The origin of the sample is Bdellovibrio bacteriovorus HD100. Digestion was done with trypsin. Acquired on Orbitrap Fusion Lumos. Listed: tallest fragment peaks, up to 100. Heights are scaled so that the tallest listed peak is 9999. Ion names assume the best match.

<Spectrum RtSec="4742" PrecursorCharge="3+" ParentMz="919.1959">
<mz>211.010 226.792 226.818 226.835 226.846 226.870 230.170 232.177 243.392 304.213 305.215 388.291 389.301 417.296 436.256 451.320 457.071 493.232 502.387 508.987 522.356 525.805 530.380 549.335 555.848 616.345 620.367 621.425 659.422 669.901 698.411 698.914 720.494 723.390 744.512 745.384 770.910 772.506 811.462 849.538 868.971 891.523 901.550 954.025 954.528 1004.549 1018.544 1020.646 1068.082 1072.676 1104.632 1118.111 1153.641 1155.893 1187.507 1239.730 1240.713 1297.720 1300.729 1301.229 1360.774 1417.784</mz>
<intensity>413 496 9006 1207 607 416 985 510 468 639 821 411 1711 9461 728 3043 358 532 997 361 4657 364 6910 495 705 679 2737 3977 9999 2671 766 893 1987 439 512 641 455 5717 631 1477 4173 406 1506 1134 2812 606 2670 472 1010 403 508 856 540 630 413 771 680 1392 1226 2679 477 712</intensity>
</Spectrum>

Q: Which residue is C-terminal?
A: Lysine, K.

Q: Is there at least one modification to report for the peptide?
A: Yes. What should be reported: a TMTpro tag on the N-terminus, a TMTpro tag on K3 and a TMTpro tag on K17.

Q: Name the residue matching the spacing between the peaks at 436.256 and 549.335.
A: Peak-to-peak difference 113.079; matches leucine or isoleucine (L/I), residue mass 113.084.

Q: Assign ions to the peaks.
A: {"451.320": "y1 +K[TMTpro]", "522.356": "y2 +A", "621.425": "y3 +V", "720.494": "y4 +V", "849.538": "y5 +E", "1360.774": "y10", "1417.784": "y11 +G", "436.256": "b1 +[TMTpro]-M", "549.335": "b2 +L", "555.848": "b4++ +K[TMTpro]E", "1239.730": "b5 +E", "620.367": "b5++", "669.901": "b6++ +V", "698.411": "b7++ +G", "811.462": "b9++ +PE", "868.971": "b10++ +D", "954.025": "b12++ +VA", "1018.544": "b13++ +E", "1068.082": "b14++ +V", "305.215": "tag ion", "698.914": "b7++ 13C"}

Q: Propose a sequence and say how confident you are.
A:
1) [TMTpro]-MLK[TMTpro]EEVGPEDVAEVVAK[TMTpro] [0.99]